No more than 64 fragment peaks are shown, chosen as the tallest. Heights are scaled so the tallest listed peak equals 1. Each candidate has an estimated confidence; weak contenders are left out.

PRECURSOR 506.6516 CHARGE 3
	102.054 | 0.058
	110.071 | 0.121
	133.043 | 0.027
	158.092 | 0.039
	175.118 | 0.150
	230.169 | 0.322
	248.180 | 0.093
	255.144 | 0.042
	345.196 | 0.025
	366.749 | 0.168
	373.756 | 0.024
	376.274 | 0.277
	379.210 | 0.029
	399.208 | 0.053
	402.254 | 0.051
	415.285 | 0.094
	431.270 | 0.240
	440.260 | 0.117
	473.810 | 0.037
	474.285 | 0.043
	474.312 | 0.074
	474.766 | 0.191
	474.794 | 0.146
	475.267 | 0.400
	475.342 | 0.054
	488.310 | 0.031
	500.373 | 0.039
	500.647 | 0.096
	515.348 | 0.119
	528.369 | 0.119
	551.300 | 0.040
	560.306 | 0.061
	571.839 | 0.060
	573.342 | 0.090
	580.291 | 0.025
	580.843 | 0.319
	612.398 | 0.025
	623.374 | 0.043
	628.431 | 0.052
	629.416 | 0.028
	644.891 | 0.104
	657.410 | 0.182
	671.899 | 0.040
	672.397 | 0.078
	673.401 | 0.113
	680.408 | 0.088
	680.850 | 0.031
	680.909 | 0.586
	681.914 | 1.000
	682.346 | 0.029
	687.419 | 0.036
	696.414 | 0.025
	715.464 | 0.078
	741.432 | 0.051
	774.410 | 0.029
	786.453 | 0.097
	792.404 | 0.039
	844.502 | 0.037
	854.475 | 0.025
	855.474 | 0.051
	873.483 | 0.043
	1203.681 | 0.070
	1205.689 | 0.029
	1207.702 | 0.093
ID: (+229.16)-KGIEESLRK(+229.16) [75%] or K(+229.16)GIEESLRK(+229.16) [20%]
The doubt is over which residue is modified.
Protein's organism: Felis catus
Fragment matches (first sequence):
102.054  imm(E)
230.169  tag ion
366.749  y4^2
376.274  y1
415.285  b2
431.270  y5^2
500.373  a3
500.647  p-H2O^3
515.348  y2-NH3
528.369  b3
571.839  b8^2
580.843  y8^2
628.431  y3-NH3
629.416  a4
657.410  b4
715.464  y4-NH3
786.453  b5
844.502  y5-NH3
855.474  b6-H2O
873.483  b6

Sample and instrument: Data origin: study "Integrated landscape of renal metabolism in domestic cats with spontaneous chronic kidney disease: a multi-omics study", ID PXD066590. The biological material was derived from Felis catus. Sample details: material: kidney cortex. Digestion: trypsin. Instrument for these spectra: Orbitrap Fusion Lumos.